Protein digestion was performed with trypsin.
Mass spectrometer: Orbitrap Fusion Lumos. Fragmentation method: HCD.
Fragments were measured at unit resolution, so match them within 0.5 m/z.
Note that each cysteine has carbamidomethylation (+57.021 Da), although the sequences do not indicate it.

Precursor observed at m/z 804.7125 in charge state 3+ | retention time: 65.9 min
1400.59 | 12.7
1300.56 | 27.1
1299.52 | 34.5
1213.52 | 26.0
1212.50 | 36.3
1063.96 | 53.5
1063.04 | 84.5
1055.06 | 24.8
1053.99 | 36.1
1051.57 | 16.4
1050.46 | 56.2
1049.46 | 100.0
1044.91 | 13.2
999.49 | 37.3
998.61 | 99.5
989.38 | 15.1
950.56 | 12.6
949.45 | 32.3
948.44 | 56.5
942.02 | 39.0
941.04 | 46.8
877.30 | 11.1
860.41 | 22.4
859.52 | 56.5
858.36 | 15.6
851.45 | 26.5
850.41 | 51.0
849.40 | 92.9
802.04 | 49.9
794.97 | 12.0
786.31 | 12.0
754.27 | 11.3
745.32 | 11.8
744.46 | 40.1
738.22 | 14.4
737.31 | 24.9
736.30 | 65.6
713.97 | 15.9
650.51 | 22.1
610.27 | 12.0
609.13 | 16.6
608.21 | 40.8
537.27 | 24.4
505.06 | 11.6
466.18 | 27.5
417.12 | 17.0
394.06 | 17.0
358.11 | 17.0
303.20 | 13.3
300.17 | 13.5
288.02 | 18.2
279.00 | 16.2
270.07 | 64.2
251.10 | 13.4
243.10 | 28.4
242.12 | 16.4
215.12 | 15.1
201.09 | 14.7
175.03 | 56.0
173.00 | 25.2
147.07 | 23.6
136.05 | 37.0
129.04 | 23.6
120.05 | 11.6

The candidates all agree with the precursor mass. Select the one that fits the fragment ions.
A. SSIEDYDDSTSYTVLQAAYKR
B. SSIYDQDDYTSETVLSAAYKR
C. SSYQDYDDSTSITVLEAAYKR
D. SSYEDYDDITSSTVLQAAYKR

A fits best. The b and y ion matches total 21 for A, 11 for B, 11 for C and 11 for D.

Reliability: high, 99%
Peak annotations:
Imm-Y 136.05
y1 175.03
b3-H2O 270.07
b3 288.02
y2 303.20
b4 417.12
y3 466.18
y4 537.27
y5 608.21
y5 M+1 609.13
y11++ 650.51
y6 736.30
y6 M+1 737.31
y13++ 744.46
y14++ 802.04
y7 849.40
y7 M+1 850.41
y15++ 859.52
y16++ 941.04
y8 948.44
y8 M+1 949.45
y17-H2O++ 989.38
y17++ 998.61
y9 1049.46
y9 M+1 1050.46
y18++ 1063.04
y10 1212.50
y10 M+1 1213.52
y11 1299.52
y11 M+1 1300.56
y12 1400.59